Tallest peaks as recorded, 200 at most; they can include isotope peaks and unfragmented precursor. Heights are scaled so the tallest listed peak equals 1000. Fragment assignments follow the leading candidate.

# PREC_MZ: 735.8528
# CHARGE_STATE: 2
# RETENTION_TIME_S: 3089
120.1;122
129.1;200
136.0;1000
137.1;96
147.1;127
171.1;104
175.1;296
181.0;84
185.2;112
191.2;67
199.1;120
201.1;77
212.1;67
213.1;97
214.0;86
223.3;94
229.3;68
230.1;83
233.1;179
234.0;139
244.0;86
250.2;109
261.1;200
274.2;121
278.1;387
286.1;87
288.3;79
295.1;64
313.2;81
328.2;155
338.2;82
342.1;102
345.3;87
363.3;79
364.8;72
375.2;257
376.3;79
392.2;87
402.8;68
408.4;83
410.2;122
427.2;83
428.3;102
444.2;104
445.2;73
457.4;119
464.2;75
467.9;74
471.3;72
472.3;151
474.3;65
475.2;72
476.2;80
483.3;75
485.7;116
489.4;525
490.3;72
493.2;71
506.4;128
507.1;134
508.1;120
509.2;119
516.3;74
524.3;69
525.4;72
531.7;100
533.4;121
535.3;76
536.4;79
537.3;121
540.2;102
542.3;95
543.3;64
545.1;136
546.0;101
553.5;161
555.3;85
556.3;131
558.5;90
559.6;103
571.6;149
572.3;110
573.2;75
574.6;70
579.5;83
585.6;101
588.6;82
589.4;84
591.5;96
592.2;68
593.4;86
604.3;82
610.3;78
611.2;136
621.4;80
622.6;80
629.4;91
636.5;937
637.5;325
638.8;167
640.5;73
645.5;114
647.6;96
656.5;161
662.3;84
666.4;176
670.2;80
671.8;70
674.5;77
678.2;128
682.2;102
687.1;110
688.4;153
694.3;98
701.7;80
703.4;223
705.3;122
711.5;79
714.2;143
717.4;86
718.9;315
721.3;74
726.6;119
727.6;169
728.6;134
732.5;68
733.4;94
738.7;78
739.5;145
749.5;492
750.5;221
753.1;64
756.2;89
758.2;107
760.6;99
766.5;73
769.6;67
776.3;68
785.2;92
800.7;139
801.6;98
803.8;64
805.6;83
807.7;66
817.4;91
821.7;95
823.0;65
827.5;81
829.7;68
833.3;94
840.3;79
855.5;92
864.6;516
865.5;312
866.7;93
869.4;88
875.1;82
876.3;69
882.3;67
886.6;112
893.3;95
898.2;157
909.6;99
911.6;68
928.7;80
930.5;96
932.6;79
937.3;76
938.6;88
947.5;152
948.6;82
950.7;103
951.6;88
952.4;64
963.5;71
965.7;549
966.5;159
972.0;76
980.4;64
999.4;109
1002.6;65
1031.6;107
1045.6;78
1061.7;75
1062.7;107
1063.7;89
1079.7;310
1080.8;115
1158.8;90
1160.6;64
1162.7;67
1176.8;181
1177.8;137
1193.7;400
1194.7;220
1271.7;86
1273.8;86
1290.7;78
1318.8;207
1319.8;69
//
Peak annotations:
636.5	y5
965.7	y8
489.4	y4
864.6	y7
749.5	y6
1193.7	y10
278.1	b2
637.5	y5 13C
865.5	y7 13C
1079.7	y9
175.1	y1
375.2	b3-NH3 or y3
750.5	y6 13C
1194.7	y10 13C
261.1	b2-NH3
506.4	b4
705.3	b6-NH3
120.1	immonium F
274.2	y2
1080.8	y9 13C
250.2	a2
817.4	b7-H2O
392.2	b3
589.4	b5-H2O
1290.7	y11-NH3
1061.7	y9-H2O
490.3	y4 13C
471.3	y4-H2O
732.5	y6-NH3
Best match: YNNNTDLFNTVR (prob. 99%)
Elemental formula: C63H95N19O22; Explained intensity: 29%; Cleavages seen: 9 of 11; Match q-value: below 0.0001; Observed mass: 1469.691 Da; Order taken from the database: Y1-N2, N9-T10

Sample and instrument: Species sampled: Toxoplasma gondii. Proteins were proteolysed with trypsin. These spectra were measured on Orbitrap Eclipse. Fragment masses are of low resolution, good to about 0.5 m/z.